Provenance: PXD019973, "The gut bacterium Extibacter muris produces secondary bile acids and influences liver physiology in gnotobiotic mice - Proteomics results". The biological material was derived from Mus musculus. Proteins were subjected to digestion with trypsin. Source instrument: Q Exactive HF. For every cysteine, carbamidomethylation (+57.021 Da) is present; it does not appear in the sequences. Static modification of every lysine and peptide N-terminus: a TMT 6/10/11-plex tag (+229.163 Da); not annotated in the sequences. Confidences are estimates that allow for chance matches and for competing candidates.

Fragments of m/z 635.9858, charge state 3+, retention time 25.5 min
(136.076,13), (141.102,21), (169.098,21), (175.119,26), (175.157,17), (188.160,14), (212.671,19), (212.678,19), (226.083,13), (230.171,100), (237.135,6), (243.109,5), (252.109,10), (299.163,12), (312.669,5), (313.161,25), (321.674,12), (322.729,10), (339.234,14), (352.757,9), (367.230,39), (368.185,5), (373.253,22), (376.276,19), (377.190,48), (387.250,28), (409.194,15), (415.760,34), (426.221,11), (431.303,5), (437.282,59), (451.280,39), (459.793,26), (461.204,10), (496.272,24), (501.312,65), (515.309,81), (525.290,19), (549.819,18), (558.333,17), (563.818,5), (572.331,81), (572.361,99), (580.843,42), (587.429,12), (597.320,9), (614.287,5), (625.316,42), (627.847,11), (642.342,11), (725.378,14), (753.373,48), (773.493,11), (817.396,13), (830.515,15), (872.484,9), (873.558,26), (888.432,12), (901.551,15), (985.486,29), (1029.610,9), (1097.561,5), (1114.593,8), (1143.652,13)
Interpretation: HEEQPAPAYEVHNR - 99%
Modified residues: only the fixed ones; Molecular formula: C80[13C]4H125N24[15N]O26; Theoretical neutral mass: 1904.9332 Da; Explained intensity: 33%; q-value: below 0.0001; Protein match: Tight junction protein 1 (Tjp1, P39447); Position in protein: 1156-1169; Precursor neutral mass: 1904.936 Da; Stretches of unproven order: P5-A6, Y9-E10, H12-N13
Peaks accounted for:
230.171: whole tag
753.373: b4
377.190: b4^2+
625.316: b3
367.230: b1
985.486: y8
175.119: y1
313.161: b3^2+
496.272: b2
525.290: y4
725.378: a4
339.234: a1
136.076: imm Y
817.396: y6
888.432: y7
426.221: y3
461.204: int(PAYE)
597.320: a3
368.185: b4-H2O^2+